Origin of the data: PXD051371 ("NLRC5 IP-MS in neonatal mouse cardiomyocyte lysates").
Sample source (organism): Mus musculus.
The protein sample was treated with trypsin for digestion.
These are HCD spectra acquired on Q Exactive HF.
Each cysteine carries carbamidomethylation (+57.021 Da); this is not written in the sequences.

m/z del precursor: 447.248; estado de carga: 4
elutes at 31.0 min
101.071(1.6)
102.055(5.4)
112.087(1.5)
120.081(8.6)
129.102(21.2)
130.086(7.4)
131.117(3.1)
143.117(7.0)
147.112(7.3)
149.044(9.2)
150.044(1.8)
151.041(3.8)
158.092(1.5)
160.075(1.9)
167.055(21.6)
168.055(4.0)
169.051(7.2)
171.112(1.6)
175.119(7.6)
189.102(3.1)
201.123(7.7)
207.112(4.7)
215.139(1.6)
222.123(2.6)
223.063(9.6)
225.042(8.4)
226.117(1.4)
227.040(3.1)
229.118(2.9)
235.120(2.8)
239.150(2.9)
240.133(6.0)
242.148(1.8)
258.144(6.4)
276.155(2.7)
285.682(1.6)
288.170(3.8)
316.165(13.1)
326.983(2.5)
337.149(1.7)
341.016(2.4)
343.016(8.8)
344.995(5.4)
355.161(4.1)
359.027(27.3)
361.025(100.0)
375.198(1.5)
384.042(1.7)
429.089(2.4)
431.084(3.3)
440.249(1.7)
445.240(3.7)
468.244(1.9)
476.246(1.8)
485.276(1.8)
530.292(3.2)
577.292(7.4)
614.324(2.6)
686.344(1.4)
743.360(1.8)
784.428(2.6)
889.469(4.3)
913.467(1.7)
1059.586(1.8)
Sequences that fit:
#1 LQKDLEGLSQRLEEK - 90%
PTMs: none
Explained intensity: 19%
Bonds covered: 7 of 14
Protein match: Myosin-9 (Myh9, Q8VDD5)
Position in protein: 1390-1404
Taxon: Mus musculus
Neutral mass: 1784.963 Da
Interpreted peaks: 147.112 y1, 276.155 y2, 889.469 y7, 445.240 y7^2, 1059.586 y9, 530.292 y9^2, 242.148 b2, 485.276 b4, 784.428 b7, 129.102 y1-18, 130.086 y1-17, 258.144 y2-18, 468.244 b4-17, 440.249 b8-18^2, 101.071 immonium Q, 102.055 immonium E, 112.087 immonium R-17